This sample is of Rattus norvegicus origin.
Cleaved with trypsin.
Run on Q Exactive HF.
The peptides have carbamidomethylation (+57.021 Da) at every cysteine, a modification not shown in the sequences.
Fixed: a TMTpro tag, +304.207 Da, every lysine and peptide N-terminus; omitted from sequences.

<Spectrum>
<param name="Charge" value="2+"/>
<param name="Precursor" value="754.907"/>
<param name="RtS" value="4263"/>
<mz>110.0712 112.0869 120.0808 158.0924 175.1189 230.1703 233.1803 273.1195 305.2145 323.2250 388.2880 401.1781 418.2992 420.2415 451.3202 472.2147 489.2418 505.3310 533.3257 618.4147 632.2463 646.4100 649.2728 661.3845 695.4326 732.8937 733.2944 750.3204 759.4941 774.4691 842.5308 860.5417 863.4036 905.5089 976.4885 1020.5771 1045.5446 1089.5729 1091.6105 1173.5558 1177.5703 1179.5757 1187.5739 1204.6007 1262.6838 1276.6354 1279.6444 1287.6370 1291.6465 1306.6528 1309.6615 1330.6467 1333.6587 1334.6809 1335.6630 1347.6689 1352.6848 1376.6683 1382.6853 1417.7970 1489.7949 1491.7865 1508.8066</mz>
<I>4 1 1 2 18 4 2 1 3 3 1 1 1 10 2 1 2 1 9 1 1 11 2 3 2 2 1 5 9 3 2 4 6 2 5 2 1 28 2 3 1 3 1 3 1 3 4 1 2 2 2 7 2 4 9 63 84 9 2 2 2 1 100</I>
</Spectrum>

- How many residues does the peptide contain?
  10 amino acid residues.

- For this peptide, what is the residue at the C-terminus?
  Arginine (R).

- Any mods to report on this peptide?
  No modification to report.

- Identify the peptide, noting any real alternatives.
  - DLLLTCAQDR	0.99

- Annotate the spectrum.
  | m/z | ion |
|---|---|
| 175.1189 | y1 |
| 489.2418 | y4 |
| 649.2728 | y5 |
| 750.3204 | y6 |
| 863.4036 | y7 |
| 976.4885 | y8 |
| 1089.5729 | y9 |
| 420.2415 | b1 |
| 533.3257 | b2 |
| 646.4100 | b3 |
| 759.4941 | b4 |
| 860.5417 | b5 |
| 1020.5771 | b6 |
| 1091.6105 | b7 |
| 158.0924 | y1-17 |
| 273.1195 | y2-17 |
| 401.1781 | y3-17 |
| 472.2147 | y4-17 |
| 632.2463 | y5-17 |
| 733.2944 | y6-17 |
| 842.5308 | b5-18 |
| 505.3310 | a2 |
| 618.4147 | a3 |
| 1508.8066 | precursor |
| 112.0869 | imm R-17 |
| 305.2145 | whole tag |

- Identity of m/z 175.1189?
  m/z 175.1189 is due to y1, that is, the last residue (R), charge 1+.